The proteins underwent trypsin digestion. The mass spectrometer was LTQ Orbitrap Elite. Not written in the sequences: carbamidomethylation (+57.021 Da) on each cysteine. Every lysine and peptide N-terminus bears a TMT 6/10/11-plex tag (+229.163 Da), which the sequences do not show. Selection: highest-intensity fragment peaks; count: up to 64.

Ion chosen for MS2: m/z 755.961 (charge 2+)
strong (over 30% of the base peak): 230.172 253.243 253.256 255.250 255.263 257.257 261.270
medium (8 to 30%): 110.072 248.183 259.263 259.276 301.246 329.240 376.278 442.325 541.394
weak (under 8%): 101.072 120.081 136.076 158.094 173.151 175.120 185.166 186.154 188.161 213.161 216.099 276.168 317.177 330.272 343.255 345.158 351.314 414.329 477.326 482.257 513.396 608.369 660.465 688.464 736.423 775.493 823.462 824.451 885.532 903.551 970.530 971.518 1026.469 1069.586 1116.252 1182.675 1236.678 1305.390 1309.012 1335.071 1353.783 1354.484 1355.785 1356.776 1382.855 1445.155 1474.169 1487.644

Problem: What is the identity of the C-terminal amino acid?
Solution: Lysine [K].

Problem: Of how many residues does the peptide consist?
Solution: Peptide length = 9 residues.

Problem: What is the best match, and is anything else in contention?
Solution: VLVFSQMTK
Match confidence: high

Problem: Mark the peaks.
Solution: 376.278: y1 +K; 477.326: y2 +T; 608.369: y3 +M; 736.423: y4 +Q; 823.462: y5 +S; 970.530: y6 +F; 1069.586: y7 +V; 1182.675: y8 +L; 329.240: b1 +V; 442.325: b2 +L; 541.394: b3 +V; 688.464: b4 +F; 775.493: b5 +S; 903.551: b6 +Q; 885.532: b6-H2O; 301.246: a1; 414.329: a2; 513.396: a3; 660.465: a4; 101.072: immonium Q; 120.081: immonium F; 230.172: tag ion

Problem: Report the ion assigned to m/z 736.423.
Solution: The peak at m/z 736.423 is assigned to y4, which represents the last 4 residues (QMTK), charge 1+.

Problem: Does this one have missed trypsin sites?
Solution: Missed cleavages: none.